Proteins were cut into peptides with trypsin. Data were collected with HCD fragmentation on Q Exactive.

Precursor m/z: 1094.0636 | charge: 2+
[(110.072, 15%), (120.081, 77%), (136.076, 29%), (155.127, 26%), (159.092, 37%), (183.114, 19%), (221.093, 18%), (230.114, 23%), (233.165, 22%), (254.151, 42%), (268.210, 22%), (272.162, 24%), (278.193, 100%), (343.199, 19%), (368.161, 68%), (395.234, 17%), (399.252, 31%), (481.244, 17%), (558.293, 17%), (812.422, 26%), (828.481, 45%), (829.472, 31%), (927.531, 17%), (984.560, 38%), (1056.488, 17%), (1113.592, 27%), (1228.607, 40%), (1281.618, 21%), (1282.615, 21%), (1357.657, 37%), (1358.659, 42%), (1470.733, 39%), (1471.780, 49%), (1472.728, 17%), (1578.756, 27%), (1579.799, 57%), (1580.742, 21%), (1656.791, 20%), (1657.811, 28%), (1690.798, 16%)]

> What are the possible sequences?
LSAASTWLEDEGVGATTVMLK[+8.0142], firm

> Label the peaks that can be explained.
{"y1": 155.127, "y2": 268.210, "y3": 399.252, "y8": 828.481, "y9": 927.531, "y10": 984.560, "y11": 1113.592, "y13": 1357.657, "y14": 1470.733, "b3": 272.162, "b4": 343.199, "b2-H2O": 183.114, "b3-H2O": 254.151, "b8-H2O": 812.422, "b10-H2O": 1056.488, "int SAA": 230.114, "imm. W": 159.092, "y13 isotope": 1358.659}

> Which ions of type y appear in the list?
y1, y2, y3, y8, y9, y10, y11, y13 and y14.

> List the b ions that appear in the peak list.
b3 and b4.

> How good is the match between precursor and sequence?
Error +4.9 ppm vs. calculated m/z 1094.0583.